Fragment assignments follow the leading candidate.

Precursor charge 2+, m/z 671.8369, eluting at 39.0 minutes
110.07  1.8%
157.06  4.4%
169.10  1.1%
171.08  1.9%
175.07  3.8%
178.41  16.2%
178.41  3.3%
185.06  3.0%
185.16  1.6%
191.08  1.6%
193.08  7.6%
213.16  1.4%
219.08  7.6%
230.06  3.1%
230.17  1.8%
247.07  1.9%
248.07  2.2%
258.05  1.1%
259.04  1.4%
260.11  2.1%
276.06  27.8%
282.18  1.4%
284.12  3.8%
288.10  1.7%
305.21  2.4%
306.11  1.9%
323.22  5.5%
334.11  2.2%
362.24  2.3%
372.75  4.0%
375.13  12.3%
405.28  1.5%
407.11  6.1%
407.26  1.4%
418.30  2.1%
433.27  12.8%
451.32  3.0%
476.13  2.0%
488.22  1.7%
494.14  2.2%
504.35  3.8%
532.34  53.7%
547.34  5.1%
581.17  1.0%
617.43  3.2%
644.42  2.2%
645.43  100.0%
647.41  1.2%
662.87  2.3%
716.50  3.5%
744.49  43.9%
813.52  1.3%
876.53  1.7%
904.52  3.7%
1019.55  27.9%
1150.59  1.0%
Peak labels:
  645.43 b4
  532.34 b3
  744.49 b5
  1019.55 b7
  276.06 int C[Carbamidomethyl]D
  433.27 b2
  375.13 int VC[Carbamidomethyl]D
  193.08 y2
  219.08 int MS
  407.11 int C[Carbamidomethyl]DM
  175.07 y2-18
  504.35 a3
  904.52 b6
  716.50 a5
  617.43 a4
  305.21 tag ion
  362.24 b1
  248.07 int C[Carbamidomethyl]D-28
  494.14 int C[Carbamidomethyl]DMS
  334.11 int DMS
  260.11 int VC[Carbamidomethyl]
  247.07 int DM
  306.11 y3-18
  488.22 int LVC[Carbamidomethyl]D
  876.53 a6
  191.08 int MS-28
  185.16 int VL-28
  405.28 a2
  213.16 int VL
  581.17 y5-18
  1150.59 b8
Suggested sequence: [TMTpro]-GAVLVC[Carbamidomethyl]DMSS
How sure: very strong
Elemental formula: C49[13C]7H96N12[15N]2O19S2 | Precursor error: -0.0 ppm | Cleavages seen: 8 of 9 | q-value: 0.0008 | Organism: Homo sapiens | Cleavage: one end was not made by the enzyme | Order not shown by the fragments: none

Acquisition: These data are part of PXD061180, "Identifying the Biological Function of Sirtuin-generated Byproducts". The sample is from Homo sapiens. Conditions of this sample: strain: HCT116; material: cell lysate; extract: soluble fraction after 48-58 °C heat gradient; multiplexed treatments: water control, O-acetyl-ADP-ribose, ADP-ribose, nicotinamide, NAD, AMP (1 mM each). Protease for the digest: trypsin. Run on Orbitrap Fusion Lumos, fragmented with HCD.